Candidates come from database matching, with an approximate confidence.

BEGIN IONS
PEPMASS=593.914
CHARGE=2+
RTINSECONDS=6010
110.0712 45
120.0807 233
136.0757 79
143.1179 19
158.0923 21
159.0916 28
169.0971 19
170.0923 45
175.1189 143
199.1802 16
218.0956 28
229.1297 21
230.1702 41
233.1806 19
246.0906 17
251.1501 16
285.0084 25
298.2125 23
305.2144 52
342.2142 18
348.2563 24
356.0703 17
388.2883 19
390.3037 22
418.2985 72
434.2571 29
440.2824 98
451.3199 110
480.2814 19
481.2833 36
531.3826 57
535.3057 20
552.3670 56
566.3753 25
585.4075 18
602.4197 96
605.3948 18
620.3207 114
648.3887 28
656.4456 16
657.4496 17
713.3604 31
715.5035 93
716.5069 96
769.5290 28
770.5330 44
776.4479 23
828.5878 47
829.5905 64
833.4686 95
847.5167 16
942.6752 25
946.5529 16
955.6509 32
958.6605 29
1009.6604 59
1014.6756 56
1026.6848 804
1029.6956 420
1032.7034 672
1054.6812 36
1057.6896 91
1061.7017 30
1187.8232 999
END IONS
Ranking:
1. (+304.21)-LLALLLAR, uncertain
2. (+304.21)-ILAILIAR, uncertain
Precursor neutral mass: 1185.813 Da
Matched peaks, taking the likeliest candidate: y_1 (175.1189); y_5 (585.4075); y_6 (656.4456); y_7 (769.5290); b_1 (418.2985); b_2 (531.3826); b_3 (602.4197); b_4 (715.5035); b_5 (828.5878); y_1-NH3 (158.0923); y_2-NH3 (229.1297); y_3-NH3 (342.2142); a_1 (390.3037); intact tag (305.2144)

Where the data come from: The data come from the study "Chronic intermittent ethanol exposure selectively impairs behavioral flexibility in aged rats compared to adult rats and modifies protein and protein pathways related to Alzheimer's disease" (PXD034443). Biological source: Rattus norvegicus. The sample: material: hippocampus; time: young adult (8 weeks old at start); tmt mix: ethanol gavage and water gavage rats; fraction: 19. The protease used was trypsin. Mass spectrometer used: Q Exactive HF.